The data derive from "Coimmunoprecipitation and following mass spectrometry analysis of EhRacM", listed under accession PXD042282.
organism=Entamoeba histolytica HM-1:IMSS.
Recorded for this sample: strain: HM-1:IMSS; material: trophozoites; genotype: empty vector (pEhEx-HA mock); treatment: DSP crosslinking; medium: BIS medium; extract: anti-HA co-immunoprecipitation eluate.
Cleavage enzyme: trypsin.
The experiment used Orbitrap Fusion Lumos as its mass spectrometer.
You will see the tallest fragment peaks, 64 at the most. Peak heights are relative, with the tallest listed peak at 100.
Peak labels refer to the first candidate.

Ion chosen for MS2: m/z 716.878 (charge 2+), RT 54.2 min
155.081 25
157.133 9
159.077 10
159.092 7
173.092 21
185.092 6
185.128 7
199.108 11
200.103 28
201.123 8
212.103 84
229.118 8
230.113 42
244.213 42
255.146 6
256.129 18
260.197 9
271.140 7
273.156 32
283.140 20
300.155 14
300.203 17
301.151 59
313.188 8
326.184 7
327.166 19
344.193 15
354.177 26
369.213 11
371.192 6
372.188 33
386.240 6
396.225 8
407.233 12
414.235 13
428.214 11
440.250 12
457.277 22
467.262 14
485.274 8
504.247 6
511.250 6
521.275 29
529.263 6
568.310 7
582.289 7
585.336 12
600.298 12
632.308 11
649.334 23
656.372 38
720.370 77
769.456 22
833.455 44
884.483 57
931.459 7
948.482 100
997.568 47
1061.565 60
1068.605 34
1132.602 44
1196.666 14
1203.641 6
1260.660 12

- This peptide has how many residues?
  The peptide is 14 residues long.

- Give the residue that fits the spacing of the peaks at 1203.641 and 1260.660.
  The interval measures 57.019 and matches glycine (G), residue mass 57.021.

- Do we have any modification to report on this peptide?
  Yes, it has oxidation on M12.

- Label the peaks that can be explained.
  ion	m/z
y2	260.197
y3	407.233
y4	521.275
y5	649.334
y6	720.370
y7	833.455
y8	948.482
y9	1061.565
y10	1132.602
y11	1203.641
y12	1260.660
b2	173.092
b3	230.113
b4	301.151
b5	372.188
b6	485.274
b7	600.298
y4-NH3	504.247
y5-CH4SO	585.336
y5-NH3	632.308
y6-CH4SO	656.372
y7-CH4SO	769.456
y8-CH4SO	884.483
y8-NH3	931.459
y9-CH4SO	997.568
y10-CH4SO	1068.605
y12-CH4SO	1196.666
b2-H2O	155.081
b3-H2O	212.103
b4-H2O	283.140
b5-H2O	354.177
b6-H2O	467.262
b7-H2O	582.289
a4	273.156
a5	344.193
a6	457.277
int AL-CO	157.133
int TG	159.077
int AL	185.128
int AQ	200.103
int LD-CO	201.123
int LD	229.118
int ALD	300.155
int IAQ	313.188
int AALD	371.192
int DIAQ	428.214

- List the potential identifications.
  ATGAALDIAQNM[Oxidation]LK - firm, 99%